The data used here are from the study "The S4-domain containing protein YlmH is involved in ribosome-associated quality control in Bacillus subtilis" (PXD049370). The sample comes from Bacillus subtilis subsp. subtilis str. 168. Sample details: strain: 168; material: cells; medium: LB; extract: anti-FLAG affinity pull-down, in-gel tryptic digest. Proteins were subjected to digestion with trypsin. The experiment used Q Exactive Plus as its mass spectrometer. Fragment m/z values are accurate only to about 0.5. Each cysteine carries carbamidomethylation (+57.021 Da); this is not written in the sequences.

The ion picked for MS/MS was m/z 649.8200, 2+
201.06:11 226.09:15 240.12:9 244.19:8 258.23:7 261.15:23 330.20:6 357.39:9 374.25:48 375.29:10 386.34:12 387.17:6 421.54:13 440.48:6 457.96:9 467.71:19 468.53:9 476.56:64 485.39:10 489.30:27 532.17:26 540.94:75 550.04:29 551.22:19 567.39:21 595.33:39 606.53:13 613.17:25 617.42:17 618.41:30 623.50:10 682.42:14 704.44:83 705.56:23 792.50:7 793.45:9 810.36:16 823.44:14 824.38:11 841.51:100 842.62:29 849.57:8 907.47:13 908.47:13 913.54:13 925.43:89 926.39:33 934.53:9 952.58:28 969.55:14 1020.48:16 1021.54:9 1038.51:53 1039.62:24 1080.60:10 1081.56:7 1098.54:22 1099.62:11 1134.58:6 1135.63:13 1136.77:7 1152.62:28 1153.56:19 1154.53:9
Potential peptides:
1. SLEQHSQDINK (0.99)
Modified residues: none
Mass error: -0.6 ppm
Bond coverage: 10 of 10
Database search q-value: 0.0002
Species: Bacillus subtilis
Peak identities:
ion	m/z
y2	261.15
y3	374.25
y4	489.30
y5	617.42
y6	704.44
y7	841.51
y7^2	421.54
y8	969.55
y8^2	485.39
y9	1098.54
y9^2	550.04
y10^2	606.53
b2	201.06
b3	330.20
b5	595.33
b6	682.42
b7	810.36
b8	925.43
b9	1038.51
b10	1152.62
y2-NH3	244.19
y7-H2O	823.44
y9-H2O^2	540.94
b7-H2O	792.50
b7-NH3	793.45
b8-H2O	907.47
b9-H2O	1020.48
b10-H2O	1134.58
y3 13C	375.29
y6 13C	705.56
y7 13C	842.62
b8 13C	926.39
b9-H2O 13C	1021.54
b9 13C	1039.62
y9 13C	1099.62
b10 13C	1153.56